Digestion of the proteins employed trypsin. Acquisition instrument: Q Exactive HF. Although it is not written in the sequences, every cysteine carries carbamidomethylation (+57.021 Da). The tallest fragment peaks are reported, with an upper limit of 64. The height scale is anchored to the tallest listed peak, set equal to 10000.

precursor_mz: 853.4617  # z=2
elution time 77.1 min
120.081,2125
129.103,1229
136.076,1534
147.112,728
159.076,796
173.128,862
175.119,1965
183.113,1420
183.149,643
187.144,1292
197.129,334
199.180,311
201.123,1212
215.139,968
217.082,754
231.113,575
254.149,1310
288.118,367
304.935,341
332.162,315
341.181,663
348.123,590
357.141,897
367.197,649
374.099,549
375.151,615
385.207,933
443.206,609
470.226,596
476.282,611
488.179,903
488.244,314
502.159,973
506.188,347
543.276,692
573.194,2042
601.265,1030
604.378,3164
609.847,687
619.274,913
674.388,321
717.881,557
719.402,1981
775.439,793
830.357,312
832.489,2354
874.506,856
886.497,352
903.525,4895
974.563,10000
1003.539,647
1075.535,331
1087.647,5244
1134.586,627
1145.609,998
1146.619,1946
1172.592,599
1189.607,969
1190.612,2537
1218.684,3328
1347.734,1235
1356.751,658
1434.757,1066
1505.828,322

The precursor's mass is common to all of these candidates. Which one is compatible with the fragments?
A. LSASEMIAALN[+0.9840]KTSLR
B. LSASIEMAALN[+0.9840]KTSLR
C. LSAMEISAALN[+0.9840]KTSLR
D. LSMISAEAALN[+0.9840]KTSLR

Option: A; peptide: LSASEMIAALN[+0.9840]KTSLR. Series b and y, matched ions: 15 for A, 12 for B, 11 for C and 10 for D.

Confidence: confident, 99%
What each peak is: 159.076 -> internal-SA | 173.128 -> a2 | 175.119 -> y1 | 183.113 -> b2-H2O | 201.123 -> b2 | 217.082 -> internal-SE | 254.149 -> b3-H2O | 288.118 -> internal-ASE | 341.181 -> b4-H2O | 348.123 -> internal-SEM | 375.151 -> internal-SASE | 470.226 -> b5-H2O | 476.282 -> y4 | 601.265 -> b6-H2O | 604.378 -> y5 | 609.847 -> y11++ | 619.274 -> b6 | 717.881 -> y13++ | 719.402 -> y6 | 832.489 -> y7 | 886.497 -> y8-NH3 | 903.525 -> y8 | 974.563 -> y9 | 1087.647 -> y10 | 1218.684 -> y11 | 1347.734 -> y12 | 1434.757 -> y13